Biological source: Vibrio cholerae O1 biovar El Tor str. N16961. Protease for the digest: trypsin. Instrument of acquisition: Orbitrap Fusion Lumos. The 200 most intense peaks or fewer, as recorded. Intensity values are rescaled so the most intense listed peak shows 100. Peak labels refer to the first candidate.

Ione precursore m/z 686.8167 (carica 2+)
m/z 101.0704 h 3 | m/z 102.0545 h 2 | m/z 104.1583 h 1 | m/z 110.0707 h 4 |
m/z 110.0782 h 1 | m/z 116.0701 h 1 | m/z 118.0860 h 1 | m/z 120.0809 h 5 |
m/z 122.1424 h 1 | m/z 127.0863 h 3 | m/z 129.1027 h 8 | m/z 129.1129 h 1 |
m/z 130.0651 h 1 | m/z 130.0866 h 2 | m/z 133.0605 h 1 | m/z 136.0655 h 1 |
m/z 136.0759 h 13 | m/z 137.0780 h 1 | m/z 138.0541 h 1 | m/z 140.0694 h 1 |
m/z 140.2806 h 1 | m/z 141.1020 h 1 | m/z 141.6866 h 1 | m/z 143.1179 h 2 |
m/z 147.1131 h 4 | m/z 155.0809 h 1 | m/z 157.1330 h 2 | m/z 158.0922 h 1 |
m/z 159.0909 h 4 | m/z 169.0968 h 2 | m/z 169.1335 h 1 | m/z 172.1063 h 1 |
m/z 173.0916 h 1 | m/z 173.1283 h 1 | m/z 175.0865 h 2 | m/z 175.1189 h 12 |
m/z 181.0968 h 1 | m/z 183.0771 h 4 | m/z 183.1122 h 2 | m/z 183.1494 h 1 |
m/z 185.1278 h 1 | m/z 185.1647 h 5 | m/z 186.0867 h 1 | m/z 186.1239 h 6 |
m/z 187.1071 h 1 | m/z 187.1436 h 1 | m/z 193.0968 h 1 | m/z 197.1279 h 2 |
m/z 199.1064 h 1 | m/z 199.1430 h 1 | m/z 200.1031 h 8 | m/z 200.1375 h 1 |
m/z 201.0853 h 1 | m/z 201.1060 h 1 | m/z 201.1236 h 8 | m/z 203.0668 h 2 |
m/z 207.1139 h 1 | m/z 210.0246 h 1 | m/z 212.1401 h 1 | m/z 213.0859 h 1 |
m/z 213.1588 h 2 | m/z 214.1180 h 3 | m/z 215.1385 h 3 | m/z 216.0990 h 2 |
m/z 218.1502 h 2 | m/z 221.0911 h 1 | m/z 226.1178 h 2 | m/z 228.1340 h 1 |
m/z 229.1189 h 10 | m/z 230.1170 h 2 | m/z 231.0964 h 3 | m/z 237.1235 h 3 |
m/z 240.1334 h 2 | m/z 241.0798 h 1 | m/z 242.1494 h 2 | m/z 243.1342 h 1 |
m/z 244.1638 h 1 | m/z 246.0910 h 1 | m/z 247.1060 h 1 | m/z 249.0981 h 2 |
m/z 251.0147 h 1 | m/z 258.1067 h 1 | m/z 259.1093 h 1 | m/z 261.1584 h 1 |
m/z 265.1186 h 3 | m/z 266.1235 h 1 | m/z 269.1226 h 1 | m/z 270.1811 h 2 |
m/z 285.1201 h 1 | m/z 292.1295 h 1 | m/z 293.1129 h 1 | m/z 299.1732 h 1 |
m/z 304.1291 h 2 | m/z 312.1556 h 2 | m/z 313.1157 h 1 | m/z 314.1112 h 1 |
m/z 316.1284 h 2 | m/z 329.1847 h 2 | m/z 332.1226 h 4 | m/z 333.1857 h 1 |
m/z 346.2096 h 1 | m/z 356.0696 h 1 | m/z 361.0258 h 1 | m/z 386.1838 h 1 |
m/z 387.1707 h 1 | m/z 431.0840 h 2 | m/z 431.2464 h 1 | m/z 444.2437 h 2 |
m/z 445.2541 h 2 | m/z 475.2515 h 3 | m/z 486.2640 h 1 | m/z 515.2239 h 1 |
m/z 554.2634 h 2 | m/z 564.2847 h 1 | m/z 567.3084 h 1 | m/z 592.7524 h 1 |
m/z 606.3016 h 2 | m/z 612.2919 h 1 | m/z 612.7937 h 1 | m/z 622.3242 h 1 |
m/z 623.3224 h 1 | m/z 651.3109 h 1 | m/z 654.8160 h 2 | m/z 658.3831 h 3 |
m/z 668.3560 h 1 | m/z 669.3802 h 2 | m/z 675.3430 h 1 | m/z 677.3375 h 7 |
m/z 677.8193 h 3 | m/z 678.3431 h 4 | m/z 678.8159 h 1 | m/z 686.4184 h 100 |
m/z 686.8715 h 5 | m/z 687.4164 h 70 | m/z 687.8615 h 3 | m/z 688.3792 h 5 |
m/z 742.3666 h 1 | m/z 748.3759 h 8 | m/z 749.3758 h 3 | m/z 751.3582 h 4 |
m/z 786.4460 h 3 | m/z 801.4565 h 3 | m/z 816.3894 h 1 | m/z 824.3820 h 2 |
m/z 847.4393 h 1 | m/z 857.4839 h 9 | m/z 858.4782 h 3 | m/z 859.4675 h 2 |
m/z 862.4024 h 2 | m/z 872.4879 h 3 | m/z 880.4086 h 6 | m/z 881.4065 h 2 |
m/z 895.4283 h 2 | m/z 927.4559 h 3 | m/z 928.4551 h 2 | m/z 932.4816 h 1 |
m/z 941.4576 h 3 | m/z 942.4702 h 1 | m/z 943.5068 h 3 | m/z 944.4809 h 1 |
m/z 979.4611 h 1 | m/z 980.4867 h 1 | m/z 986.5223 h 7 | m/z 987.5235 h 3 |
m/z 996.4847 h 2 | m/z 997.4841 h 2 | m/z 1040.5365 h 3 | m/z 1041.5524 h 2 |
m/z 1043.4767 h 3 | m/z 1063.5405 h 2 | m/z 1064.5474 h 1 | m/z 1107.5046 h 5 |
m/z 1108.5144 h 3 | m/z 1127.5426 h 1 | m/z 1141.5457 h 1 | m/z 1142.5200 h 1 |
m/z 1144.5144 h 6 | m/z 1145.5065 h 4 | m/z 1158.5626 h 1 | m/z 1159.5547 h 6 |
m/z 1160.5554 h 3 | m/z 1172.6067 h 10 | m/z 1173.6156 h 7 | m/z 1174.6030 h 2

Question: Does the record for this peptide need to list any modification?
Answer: No, there is none to report.

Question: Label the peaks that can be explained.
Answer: y1 at 147.1131 | y2 at 218.1502 | y3 at 346.2096 | y4 at 475.2515 | y5 at 622.3242 | y6 at 751.3582 | y7 at 880.4086 | y8 at 1043.4767 | y9 at 1144.5144 | b2 at 229.1189 | y1-18 at 129.1027 | y1-17 at 130.0866 | y3-17 at 329.1847 | y7-18 at 862.4024 | b3-18 at 312.1556 | a2 at 201.1236 | precursor-18^2 at 677.8193 | immonium Q at 101.0704 | immonium E at 102.0545 | immonium F at 120.0809 | immonium Y at 136.0759 | immonium Y isotope at 137.0780 | y7 isotope at 881.4065

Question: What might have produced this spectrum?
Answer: VETYEEFEQAK (99%)

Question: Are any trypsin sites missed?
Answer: None present.

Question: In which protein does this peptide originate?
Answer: Histidine kinase (VC_1851, Q9KQZ6), residues 165 to 175.

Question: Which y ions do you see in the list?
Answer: y1, y2, y3, y4, y5, y6, y7, y8 and y9.

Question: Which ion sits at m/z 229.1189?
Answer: m/z 229.1189 is labelled b2, which refers to the first 2 residues (VE), charge 1+.